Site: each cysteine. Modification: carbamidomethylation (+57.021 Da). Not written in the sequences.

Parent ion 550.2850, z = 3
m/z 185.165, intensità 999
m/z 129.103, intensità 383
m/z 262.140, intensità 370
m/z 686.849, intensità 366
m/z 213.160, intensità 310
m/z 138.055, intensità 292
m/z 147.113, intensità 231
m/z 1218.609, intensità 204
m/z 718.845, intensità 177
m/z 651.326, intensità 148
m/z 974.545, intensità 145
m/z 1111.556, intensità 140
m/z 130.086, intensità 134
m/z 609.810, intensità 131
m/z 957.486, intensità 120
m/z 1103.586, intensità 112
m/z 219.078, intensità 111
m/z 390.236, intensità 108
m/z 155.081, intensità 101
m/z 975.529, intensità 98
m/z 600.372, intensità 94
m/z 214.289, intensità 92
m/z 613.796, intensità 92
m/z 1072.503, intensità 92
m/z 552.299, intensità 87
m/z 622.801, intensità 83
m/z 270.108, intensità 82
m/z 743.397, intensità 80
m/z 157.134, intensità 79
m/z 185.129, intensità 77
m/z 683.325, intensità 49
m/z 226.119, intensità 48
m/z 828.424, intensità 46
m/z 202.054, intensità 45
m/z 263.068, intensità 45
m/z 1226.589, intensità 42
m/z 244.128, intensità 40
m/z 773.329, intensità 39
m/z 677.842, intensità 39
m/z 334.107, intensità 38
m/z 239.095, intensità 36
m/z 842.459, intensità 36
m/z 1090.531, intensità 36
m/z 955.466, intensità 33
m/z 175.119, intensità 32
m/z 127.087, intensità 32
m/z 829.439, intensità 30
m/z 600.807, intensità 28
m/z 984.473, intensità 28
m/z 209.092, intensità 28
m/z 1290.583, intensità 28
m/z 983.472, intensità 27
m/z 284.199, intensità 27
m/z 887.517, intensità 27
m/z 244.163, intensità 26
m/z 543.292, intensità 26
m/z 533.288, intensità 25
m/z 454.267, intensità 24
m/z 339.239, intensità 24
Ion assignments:
- 129.103: y1-H2O
- 130.086: y1-NH3
- 147.113: y1
- 157.134: int LA-CO
- 185.129: int LA
- 185.165: a2
- 213.160: b2
- 219.078: int AM(+15.99)
- 244.128: y2-H2O
- 262.140: y2
- 263.068: int M(+15.99)D
- 284.199: b3
- 334.107: int AM(+15.99)D
- 339.239: int PIK
- 390.236: y3
- 454.267: int PIKD
- 543.292: y9-H2O 2+
- 552.299: y9 2+
- 600.372: y5
- 600.807: y10-H2O 2+
- 609.810: y10 2+
- 651.326: y11-CH4SO 2+
- 683.325: y11 2+
- 686.849: y12-CH4SO 2+
- 718.845: y12 2+
- 887.517: y7
- 974.545: y8
- 1103.586: y9
- 1218.609: y10
Candidates, best first:
1. VLAM(+15.99)DESMRPIKDK | 99%
Formula: C69H121N19O23S2
Calculated monoisotopic mass: 1647.8324 Da
Precursor mass error: +0.5 ppm
Backbone bonds with an ion: 10 of 13
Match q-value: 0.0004
Precursor neutral mass: 1647.833 Da

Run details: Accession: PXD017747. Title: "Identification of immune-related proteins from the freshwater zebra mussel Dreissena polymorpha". The biological source of the sample is Dreissena polymorpha. Protease: trypsin. Instrument of acquisition: Q Exactive HF.